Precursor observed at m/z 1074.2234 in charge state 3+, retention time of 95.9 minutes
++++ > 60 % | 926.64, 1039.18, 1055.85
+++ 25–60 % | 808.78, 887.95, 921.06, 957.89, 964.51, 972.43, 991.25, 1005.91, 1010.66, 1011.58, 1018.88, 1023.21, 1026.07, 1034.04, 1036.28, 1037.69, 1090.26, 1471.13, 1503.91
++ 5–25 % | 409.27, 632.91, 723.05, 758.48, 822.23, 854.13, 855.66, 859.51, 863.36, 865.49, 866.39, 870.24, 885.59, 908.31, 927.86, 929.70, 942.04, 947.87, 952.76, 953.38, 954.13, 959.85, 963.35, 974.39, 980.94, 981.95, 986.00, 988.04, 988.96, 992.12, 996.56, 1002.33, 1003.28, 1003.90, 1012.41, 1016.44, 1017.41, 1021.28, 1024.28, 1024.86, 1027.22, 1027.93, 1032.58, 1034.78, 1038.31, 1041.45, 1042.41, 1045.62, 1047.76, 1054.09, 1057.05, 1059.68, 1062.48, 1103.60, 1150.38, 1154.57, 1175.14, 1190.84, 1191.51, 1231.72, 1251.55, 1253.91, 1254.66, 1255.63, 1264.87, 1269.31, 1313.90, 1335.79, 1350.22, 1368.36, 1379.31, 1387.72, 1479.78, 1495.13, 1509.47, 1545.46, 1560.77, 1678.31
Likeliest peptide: TIAM[Oxidation]DGTEGLVRGQPVVDTGAPITIPVGEPTL
Confidence: doubtful, 30%
Close rivals: none close
Peaks accounted for: 926.64: y9; 1264.87: y13; 1503.91: y30++; 1560.77: y31++; 1255.63: b25++; 1545.46: b31++; 1034.04: b21-H2O++; 1495.13: b30++ or y30-H2O++

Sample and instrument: Sample source (organism): Pieris rapae rapae. Sample conditions: health: wild-caught adult male. Proteolysis: trypsin. Measured on Orbitrap Fusion Lumos (CID). Fragment masses are of low resolution, good to about 0.5 m/z.